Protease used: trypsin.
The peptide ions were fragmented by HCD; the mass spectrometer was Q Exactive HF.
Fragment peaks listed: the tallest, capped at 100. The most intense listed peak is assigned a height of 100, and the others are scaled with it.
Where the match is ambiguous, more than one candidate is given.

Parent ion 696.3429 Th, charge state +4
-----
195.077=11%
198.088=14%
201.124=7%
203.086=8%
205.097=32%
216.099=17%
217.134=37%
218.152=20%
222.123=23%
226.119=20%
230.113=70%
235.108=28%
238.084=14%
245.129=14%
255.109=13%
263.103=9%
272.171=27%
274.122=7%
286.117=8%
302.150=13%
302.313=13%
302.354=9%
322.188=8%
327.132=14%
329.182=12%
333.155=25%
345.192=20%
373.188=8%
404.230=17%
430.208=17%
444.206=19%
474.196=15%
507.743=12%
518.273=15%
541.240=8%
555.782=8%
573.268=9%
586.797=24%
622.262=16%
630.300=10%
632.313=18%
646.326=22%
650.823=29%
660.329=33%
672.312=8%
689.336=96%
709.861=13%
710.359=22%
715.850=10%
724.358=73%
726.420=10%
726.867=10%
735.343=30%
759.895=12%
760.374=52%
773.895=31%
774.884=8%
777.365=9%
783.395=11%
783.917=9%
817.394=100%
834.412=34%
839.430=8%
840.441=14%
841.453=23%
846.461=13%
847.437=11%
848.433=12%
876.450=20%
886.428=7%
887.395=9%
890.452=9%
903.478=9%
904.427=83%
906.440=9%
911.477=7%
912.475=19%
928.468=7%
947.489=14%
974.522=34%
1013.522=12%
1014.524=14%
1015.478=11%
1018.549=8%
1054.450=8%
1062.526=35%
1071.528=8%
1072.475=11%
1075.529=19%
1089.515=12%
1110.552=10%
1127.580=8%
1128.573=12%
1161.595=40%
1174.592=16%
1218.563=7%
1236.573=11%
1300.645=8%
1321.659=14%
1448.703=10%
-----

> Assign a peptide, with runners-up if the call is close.
- AGPFGQIFRPDNFVFGQSGAGNNWAK, probability 0.99

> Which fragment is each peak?
int(QS-H2O) 198.088, y2-NH3 201.124, int(FG) 205.097, int(QS) 216.099, int(PF-CO) 217.134, y2 218.152, b3 226.119, int(PF) 245.129, int(GNN) 286.117, int(GPF) 302.150, int(PDN) 327.132, int(FGQ) 333.155, a4 345.192, b4 373.188, y3 404.230, b5 430.208, y9-NH3++ 444.206, int(PDNF) 474.196, y10-H2O++ 507.743, y4 518.273, b6-NH3 541.240, int(PDNFV) 573.268, y5 632.313, b12++ 650.823, y6-NH3 672.312, y6 689.336, b13-NH3++ 715.850, b13++ 724.358, y7 760.374, b14++ 773.895, y8 817.394, b15++ 847.437, y9-NH3 887.395, y9 904.427, b9 974.522, y11-NH3 1072.475, y11 1089.515, y12-H2O 1218.563, y12 1236.573, b12 1300.645
Another precursor seems to contribute: TQVDIVLEC(cam)TGR, charge 2, m/z 695.86; its peaks: b2 230.113, b3 329.182, y5 622.262, y6 735.343, y7 834.412, y9 1062.526, y10 1161.595